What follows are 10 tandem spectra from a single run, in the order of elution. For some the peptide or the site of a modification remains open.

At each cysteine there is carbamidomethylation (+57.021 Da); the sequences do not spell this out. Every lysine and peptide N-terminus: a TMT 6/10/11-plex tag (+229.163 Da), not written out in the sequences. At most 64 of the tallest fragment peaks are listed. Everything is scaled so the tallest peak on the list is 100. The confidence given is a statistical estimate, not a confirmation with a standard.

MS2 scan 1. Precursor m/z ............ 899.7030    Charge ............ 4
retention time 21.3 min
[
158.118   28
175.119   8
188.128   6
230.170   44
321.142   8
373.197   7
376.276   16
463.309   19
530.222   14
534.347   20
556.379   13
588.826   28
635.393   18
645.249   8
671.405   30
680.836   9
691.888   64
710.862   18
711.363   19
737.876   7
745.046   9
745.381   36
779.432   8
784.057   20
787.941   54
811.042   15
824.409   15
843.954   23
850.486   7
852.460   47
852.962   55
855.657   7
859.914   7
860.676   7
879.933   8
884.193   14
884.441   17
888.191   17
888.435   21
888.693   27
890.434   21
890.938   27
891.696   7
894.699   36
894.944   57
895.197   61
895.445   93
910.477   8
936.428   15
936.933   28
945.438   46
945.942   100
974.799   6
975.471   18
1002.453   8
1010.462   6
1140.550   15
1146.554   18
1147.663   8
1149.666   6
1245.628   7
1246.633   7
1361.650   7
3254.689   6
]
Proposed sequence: GLRDSPSSSEDREEDEPSSRPVTSQTASK at M+3 90%
Calculated monoisotopic mass: 3591.7654 Da
Neutral mass: 3594.783 Da (M+3 peak)
Fragment assignments: 376.276 = y1; 463.309 = y2; 534.347 = y3; 635.393 = y4; 850.486 = y6; 1147.663 = y9; 787.941 = y13^2; 852.460 = y14^2; 745.046 = y18^3; 974.799 = y25^3; 556.379 = b3; 671.405 = b4; 1245.628 = b10; 680.836 = b11^2; 945.438 = b15^2; 779.432 = y13-NH3^2; 843.954 = y14-NH3^2; 936.428 = b15-H2O^2; 936.933 = b15-NH3^2; 894.699 = prec-NH3^4; 530.222 = int(EDRE); 230.170 = intact tag; 745.381 = y18^3 isotope; 852.962 = y14^2 isotope; 894.944 = prec-NH3^4 isotope; 895.197 = prec-NH3^4 2nd isotope; 895.445 = prec-NH3^4 3rd isotope; 945.942 = b15^2 isotope; 1246.633 = b10 isotope

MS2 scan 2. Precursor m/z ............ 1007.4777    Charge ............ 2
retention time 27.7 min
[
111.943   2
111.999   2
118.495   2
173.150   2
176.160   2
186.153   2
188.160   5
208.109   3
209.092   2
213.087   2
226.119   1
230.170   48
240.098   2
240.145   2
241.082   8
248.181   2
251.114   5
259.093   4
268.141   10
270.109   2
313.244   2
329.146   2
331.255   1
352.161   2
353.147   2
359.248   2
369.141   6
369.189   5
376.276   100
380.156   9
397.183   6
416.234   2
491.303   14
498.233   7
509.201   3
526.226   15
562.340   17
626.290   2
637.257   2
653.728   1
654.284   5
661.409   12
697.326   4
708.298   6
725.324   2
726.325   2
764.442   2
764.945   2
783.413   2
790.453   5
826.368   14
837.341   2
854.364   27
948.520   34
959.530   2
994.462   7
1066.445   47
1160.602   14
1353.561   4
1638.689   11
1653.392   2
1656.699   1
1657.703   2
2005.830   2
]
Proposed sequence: EEQAEPDGTEVADK and a potassium ion in place of a proton (+37.956 Da), position not fixed by the fragments 90%
Neutral mass: 2012.941 Da
Fragment assignments: 376.276 = y1; 491.303 = y2; 562.340 = y3; 661.409 = y4; 790.453 = y5; 948.520 = y7; 1160.602 = y9; 1638.689 = b13; 359.248 = y1-NH3; 213.087 = int(PD); 270.109 = int(PDG); 329.146 = int(EQA); 230.170 = intact tag

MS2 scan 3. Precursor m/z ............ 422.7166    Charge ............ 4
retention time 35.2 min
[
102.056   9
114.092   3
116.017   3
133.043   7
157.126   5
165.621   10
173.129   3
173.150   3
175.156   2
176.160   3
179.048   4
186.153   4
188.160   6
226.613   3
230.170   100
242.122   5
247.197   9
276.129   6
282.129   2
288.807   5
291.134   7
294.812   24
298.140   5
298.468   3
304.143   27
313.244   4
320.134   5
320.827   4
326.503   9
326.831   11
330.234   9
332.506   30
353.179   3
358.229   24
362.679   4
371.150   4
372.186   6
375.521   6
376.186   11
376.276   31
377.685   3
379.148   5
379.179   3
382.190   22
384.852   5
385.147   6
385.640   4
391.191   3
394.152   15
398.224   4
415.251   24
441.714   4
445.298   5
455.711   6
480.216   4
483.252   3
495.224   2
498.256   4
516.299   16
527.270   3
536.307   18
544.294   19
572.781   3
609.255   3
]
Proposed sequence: QGESIQLECK plus a calcium ion in place of two protons (+37.947 Da), site not determined 90%
Neutral mass: 1686.837 Da
Fragment assignments: 376.276 = y1; 536.307 = y2; 572.781 = y7^2; 358.229 = b1; 415.251 = b2; 544.294 = b3; 398.224 = b2-NH3; 527.270 = b3-NH3; 330.234 = a1; 516.299 = a3; 102.056 = immonium E; 133.043 = immonium C(cam); 230.170 = intact tag

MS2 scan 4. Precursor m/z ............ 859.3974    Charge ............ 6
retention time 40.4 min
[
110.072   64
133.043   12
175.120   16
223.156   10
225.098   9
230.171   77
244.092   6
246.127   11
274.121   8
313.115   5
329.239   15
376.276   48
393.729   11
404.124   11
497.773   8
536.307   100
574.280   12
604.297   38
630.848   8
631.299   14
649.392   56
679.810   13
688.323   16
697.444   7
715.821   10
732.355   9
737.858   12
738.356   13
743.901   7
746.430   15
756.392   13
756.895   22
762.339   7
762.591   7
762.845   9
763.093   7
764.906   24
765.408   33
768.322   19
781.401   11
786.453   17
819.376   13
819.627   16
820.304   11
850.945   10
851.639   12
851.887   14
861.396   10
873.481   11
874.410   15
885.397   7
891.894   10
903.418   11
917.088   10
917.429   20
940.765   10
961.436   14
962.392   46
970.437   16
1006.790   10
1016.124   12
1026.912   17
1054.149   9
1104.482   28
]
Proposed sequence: VCDQEQDCRDWSDEPLKECHINECLVNNGGCSHICK at M+2 90%; or VCDQEQDCRDWSDEPLKECHIN[Deamidated]ECLVNNGGCSHICK at M+1 5%
The extra dalton could be deamidation or an isotope peak.
Calculated monoisotopic mass: 5148.3283 Da
Neutral mass: 5150.341 Da (M+2 peak)
Fragment assignments (top candidate): 376.276 = y1; 536.307 = y2; 649.392 = y3; 786.453 = y4; 393.729 = y4^2; 873.481 = y5; 574.280 = y8^2; 631.299 = y9^2; 688.323 = y10^2; 737.858 = y11^2; 874.410 = y13^2; 329.239 = b1; 604.297 = b3; 732.355 = b4; 861.396 = b5; 1104.482 = b7; 768.322 = b10^2; 962.392 = b13^2; 1026.912 = b14^2; 917.088 = b18^3; 970.437 = b19^3; 1016.124 = b20^3; 679.810 = y10-NH3^2; 225.098 = int(SH); 244.092 = int(DQ); 246.127 = int(CL-CO); 274.121 = int(CL); 404.124 = int(CDQ); 697.444 = int(EPLK); 110.072 = immonium H; 133.043 = immonium C(cam); 230.171 = intact tag; 738.356 = y11^2 isotope; 917.429 = b18^3 isotope

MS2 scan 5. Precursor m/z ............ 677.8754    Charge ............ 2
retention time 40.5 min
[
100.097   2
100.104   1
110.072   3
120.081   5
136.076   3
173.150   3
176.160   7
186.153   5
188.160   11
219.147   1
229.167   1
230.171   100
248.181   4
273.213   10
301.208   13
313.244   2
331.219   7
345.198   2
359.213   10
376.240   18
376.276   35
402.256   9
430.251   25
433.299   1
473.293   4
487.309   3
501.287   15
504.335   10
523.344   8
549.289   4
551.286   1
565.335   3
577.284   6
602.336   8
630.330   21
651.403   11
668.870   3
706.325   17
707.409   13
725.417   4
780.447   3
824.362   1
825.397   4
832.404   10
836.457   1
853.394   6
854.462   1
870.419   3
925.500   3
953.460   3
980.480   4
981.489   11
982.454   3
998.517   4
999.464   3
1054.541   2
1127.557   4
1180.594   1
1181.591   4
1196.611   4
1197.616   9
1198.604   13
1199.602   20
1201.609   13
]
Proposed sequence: AEAEW[Oxidation]FK 90%
Calculated monoisotopic mass: 1353.7334 Da
Neutral mass: 1353.736 Da
Fragment assignments: 376.276 = y1; 523.344 = y2; 725.417 = y3; 854.462 = y4; 925.500 = y5; 1054.541 = y6; 301.208 = b1; 430.251 = b2; 501.287 = b3; 630.330 = b4; 832.404 = b5; 707.409 = y3-H2O; 836.457 = y4-H2O; 273.213 = a1; 402.256 = a2; 473.293 = a3; 602.336 = a4; 668.870 = prec-H2O^2; 120.081 = immonium F; 230.171 = intact tag

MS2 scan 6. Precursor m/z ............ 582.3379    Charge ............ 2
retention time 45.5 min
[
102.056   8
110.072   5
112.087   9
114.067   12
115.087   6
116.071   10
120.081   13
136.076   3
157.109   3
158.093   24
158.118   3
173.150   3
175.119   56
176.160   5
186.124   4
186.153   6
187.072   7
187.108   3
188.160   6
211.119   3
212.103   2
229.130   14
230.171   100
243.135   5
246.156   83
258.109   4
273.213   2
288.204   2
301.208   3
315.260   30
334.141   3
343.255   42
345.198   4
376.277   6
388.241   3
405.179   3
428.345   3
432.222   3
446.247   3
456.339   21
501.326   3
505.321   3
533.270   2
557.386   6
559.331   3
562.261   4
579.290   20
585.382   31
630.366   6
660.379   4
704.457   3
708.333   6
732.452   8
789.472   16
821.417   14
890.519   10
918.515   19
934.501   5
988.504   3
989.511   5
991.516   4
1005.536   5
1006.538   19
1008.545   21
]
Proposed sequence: IIEFGQ[Deamidated]AR 99%
Calculated monoisotopic mass: 1162.6549 Da
Neutral mass: 1162.661 Da
Fragment assignments: 175.119 = y1; 246.156 = y2; 432.222 = y4; 579.290 = y5; 708.333 = y6; 821.417 = y7; 343.255 = b1; 456.339 = b2; 585.382 = b3; 732.452 = b4; 789.472 = b5; 918.515 = b6; 157.109 = y1-H2O; 158.093 = y1-NH3; 229.130 = y2-NH3; 562.261 = y5-NH3; 315.260 = a1; 428.345 = a2; 557.386 = a3; 704.457 = a4; 890.519 = a6; 187.072 = int(GQ[Deamidated]); 243.135 = int(IE); 258.109 = int(GQ[Deamidated]A); 334.141 = int(EFG); 405.179 = int(FGQ[Deamidated]A); 102.056 = immonium E; 112.087 = immonium R-NH3; 120.081 = immonium F; 230.171 = intact tag

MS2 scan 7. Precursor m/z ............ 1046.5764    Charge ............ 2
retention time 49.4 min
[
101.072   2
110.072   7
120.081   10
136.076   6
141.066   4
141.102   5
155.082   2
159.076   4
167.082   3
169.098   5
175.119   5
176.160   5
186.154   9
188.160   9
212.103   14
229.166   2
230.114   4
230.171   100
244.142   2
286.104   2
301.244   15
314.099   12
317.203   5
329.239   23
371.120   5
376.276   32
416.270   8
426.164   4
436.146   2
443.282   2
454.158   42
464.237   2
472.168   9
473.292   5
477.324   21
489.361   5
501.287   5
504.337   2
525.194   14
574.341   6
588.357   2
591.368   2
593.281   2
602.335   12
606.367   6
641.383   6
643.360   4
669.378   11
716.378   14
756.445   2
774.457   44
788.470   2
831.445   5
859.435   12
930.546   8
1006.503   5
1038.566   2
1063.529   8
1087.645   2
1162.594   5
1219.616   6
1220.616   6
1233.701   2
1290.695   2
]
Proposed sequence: VSGENE[Methyl]FGVGVPAETK 90%
Calculated monoisotopic mass: 2091.1254 Da
Neutral mass: 2091.138 Da
Fragment assignments: 376.276 = y1; 477.324 = y2; 606.367 = y3; 774.457 = y5; 930.546 = y7; 1233.701 = y10; 329.239 = b1; 416.270 = b2; 473.292 = b3; 602.335 = b4; 716.378 = b5; 859.435 = b6; 1006.503 = b7; 1063.529 = b8; 1162.594 = b9; 1219.616 = b10; 588.357 = y3-H2O; 756.445 = y5-H2O; 301.244 = a1; 574.341 = a4; 831.445 = a6; 141.102 = int(PA-CO); 169.098 = int(PA); 120.081 = immonium F; 230.171 = intact tag; 1220.616 = b10 isotope

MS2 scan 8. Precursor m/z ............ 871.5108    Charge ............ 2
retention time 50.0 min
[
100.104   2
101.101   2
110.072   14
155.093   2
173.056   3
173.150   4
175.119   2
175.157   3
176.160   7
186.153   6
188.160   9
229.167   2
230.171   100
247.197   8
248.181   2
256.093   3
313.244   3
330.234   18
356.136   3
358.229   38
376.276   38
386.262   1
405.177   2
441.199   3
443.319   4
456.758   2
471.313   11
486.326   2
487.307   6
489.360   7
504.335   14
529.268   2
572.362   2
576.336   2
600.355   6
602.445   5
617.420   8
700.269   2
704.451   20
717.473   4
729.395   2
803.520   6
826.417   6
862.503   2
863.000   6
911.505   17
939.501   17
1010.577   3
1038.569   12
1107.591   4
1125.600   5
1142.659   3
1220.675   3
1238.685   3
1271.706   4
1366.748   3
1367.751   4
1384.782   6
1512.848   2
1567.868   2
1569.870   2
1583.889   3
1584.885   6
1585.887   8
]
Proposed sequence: QLED[Dehydrated]ELVSLQK 80%; or QLEDE[Dehydrated]LVSLQK 10%
Localization is not certain.
Neutral mass: 1741.007 Da
Fragment assignments (top candidate): 376.276 = y1; 504.335 = y2; 617.420 = y3; 704.451 = y4; 803.520 = y5; 1142.659 = y8; 1271.706 = y9; 1384.782 = y10; 358.229 = b1; 471.313 = b2; 600.355 = b3; 826.417 = b5; 939.501 = b6; 1038.569 = b7; 1125.600 = b8; 1238.685 = b9; 1366.748 = b10; 486.326 = y2-H2O; 487.307 = y2-NH3; 1367.751 = y10-NH3; 1107.591 = b8-H2O; 1220.675 = b9-H2O; 330.234 = a1; 443.319 = a2; 572.362 = a3; 911.505 = a6; 1010.577 = a7; 862.503 = prec-H2O^2; 863.000 = prec-NH3^2; 230.171 = intact tag

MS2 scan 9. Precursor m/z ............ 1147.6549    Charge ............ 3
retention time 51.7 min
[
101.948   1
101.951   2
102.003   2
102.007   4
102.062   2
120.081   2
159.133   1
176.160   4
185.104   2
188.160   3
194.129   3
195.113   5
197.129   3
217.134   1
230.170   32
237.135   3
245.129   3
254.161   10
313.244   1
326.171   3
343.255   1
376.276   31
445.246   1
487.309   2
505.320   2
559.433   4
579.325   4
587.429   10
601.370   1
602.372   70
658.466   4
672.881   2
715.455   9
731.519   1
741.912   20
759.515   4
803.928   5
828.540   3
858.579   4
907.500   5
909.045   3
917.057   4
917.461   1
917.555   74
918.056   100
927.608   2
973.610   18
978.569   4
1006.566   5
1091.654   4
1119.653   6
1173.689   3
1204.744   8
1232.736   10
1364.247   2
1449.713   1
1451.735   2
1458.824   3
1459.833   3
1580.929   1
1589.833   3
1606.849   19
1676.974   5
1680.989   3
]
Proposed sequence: KATVDAEGNFDPRPVETLNVIIPEK at M+1 99%
Calculated monoisotopic mass: 3438.9331 Da
Neutral mass: 3439.943 Da (M+1 peak)
Fragment assignments: 376.276 = y1; 505.320 = y2; 602.372 = y3; 715.455 = y4; 828.540 = y5; 927.608 = y6; 917.555 = y14^2; 587.429 = b1; 658.466 = b2; 759.515 = b3; 858.579 = b4; 973.610 = b5; 487.309 = b5^2; 1173.689 = b7; 672.881 = b9^2; 1606.849 = b11; 803.928 = b11^2; 909.045 = y14-NH3^2; 1589.833 = b11-NH3; 559.433 = a1; 731.519 = a3; 197.129 = int(PV); 254.161 = int(PR); 326.171 = int(PVE); 579.325 = int(PRPVE); 120.081 = immonium F; 230.170 = intact tag; 918.056 = y14^2 isotope

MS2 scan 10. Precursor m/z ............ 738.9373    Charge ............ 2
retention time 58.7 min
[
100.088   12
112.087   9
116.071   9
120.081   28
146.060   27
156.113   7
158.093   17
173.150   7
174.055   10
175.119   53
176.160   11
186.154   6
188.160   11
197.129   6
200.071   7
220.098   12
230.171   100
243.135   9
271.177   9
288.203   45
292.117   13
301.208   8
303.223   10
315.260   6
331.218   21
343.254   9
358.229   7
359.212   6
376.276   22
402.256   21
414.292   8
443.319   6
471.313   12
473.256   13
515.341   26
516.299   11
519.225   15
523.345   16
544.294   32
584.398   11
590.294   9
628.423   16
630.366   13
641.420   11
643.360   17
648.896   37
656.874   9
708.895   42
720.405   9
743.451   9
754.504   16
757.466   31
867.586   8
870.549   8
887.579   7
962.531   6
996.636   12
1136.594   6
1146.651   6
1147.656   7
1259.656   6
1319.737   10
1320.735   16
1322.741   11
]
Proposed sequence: TALLELW[Trp->Kynurenin]ELR 90%
Calculated monoisotopic mass: 1475.8551 Da
Neutral mass: 1475.860 Da
Fragment assignments: 175.119 = y1; 288.203 = y2; 720.405 = y5; 962.531 = y7; 1146.651 = y9; 331.218 = b1; 402.256 = b2; 515.341 = b3; 628.423 = b4; 757.466 = b5; 870.549 = b6; 158.093 = y1-NH3; 271.177 = y2-NH3; 590.294 = y4-NH3; 473.256 = y7-NH3^2; 303.223 = a1; 112.087 = immonium R-NH3; 230.171 = intact tag; 1147.656 = y9 isotope

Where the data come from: The origin of the sample is Mus musculus. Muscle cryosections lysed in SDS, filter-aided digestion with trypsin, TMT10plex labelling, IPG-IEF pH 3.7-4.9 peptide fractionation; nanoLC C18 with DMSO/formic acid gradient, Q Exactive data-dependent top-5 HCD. Conditions of this sample: strain: C57BL/6 background; material: tibialis anterior muscle; health: mixed: healthy and Duchenne muscular dystrophy models; time: 16 weeks of age; multiplexed genotypes: wild type, mdx, mdx52 (3 mice each); fraction: IEF fraction 51. enzyme=trypsin. The fragmentation method was HCD, and the measurements were made on Q Exactive.